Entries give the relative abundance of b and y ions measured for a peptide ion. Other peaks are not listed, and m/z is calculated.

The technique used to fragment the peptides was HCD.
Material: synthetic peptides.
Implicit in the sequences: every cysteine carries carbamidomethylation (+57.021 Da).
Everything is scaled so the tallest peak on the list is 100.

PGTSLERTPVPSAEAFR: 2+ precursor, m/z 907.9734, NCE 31
155.081 (13) b2
175.119 (73) y1
256.129 (16) b3
322.187 (8) y2
343.161 (13) b4
393.224 (59) y3
522.267 (5) y4
585.288 (13) b6
615.833 (55) y11^2+
647.344 (6) b13^2+
680.336 (9) y6
680.354 (9) y12^2+
711.865 (16) b14^2+
736.896 (8) y13^2+
741.389 (33) b7
747.383 (21) b15^2+
777.389 (56) y7
780.412 (8) y14^2+
830.936 (7) y15^2+
842.437 (22) b8
859.447 (10) y16^2+
973.510 (100) y9
1038.558 (65) b10
1074.558 (53) y10
1293.680 (10) b13
1422.722 (40) b14
1493.759 (8) b15
1640.828 (20) b16

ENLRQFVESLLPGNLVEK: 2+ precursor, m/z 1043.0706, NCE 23
147.113 (6) y1
276.155 (10) y2
375.224 (7) y3
488.308 (2) y4
513.278 (2) b4
756.425 (100) y7
788.405 (2) b6
855.962 (5) b15^2+
869.509 (10) y8
887.473 (3) b7
905.497 (2) b16^2+
921.528 (2) y16^2+
970.018 (13) b17^2+
978.549 (10) y17^2+
1016.516 (17) b8
1069.625 (9) y10
1103.548 (5) b9
1216.632 (9) b10
1329.716 (59) b11
1809.986 (2) b16

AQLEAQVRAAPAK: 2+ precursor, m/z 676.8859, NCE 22
147.113 (18) y1
200.103 (53) b2
313.187 (19) b3
315.203 (100) y3
442.230 (17) b4
520.796 (19) y10^2+
568.315 (11) b11^2+
577.338 (71) y11^2+
603.833 (12) b12^2+
613.378 (22) y6
641.367 (9) y12^2+
712.446 (11) y7
840.505 (19) y8
911.542 (30) y9
1038.569 (99) b10
1040.585 (33) y10
1153.669 (35) y11
1206.659 (21) b12

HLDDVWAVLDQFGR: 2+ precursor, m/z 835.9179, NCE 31
175.119 (7) y1
232.140 (6) y2
251.150 (100) b2
366.177 (17) b3
379.209 (3) y3
481.204 (47) b4
507.267 (49) y4
580.273 (49) b5
622.294 (18) y5
735.378 (36) y6
766.352 (17) b6
834.447 (32) y7
837.389 (19) b7
905.484 (55) y8
936.457 (12) b8
1049.542 (7) b9
1091.563 (96) y9
1164.568 (6) b10
1190.632 (33) y10
1305.659 (27) y11
1420.686 (98) y12
1533.770 (29) y13

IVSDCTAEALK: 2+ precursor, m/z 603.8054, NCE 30
147.113 (15) y1
213.160 (26) b2
260.197 (5) y2
300.192 (2) b3
331.234 (6) y3
396.700 (4) y7^2+
415.219 (2) b4
460.277 (4) y4
531.314 (6) y5
547.263 (3) y10^2+
632.361 (6) y6
792.392 (16) y7
907.419 (11) y8
994.451 (100) y9
1060.498 (2) b10
1093.519 (14) y10

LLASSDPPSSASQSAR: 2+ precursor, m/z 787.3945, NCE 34
175.119 (16) y1
227.175 (30) b2
298.213 (7) b3
445.720 (8) y9^2+
494.246 (45) y10^2+
548.279 (5) y5
793.380 (6) y8
890.433 (22) y9
987.485 (100) y10
1102.512 (5) y11
1276.576 (6) y13
1347.614 (6) y14

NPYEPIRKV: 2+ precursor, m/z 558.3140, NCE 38
118.086 (4) y1
212.103 (7) b2
306.713 (11) y5^2+
375.166 (10) b3
402.282 (3) y3
501.293 (6) y8^2+
504.209 (2) b4
515.366 (4) y4
612.419 (100) y5
741.462 (40) y6
904.525 (34) y7
1001.578 (5) y8

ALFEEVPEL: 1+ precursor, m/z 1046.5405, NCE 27
332.197 (13) b3
358.197 (100) y3
457.266 (18) y4
461.239 (21) b4
590.282 (95) b5
689.350 (44) b6

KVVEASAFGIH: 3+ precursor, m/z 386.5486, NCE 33
156.077 (100) y1
228.171 (1) b2
228.644 (1) b4^2+
237.129 (4) y4^2+
269.161 (8) y2
272.648 (1) y5^2+
307.679 (1) b6^2+
326.182 (20) y3
327.239 (5) b3
416.732 (1) b8^2+
456.282 (7) b4
473.251 (16) y4
515.272 (1) y10^2+
527.319 (5) b5
544.288 (5) y5
614.351 (2) b6
631.320 (1) y6
685.388 (1) b7
702.357 (1) y7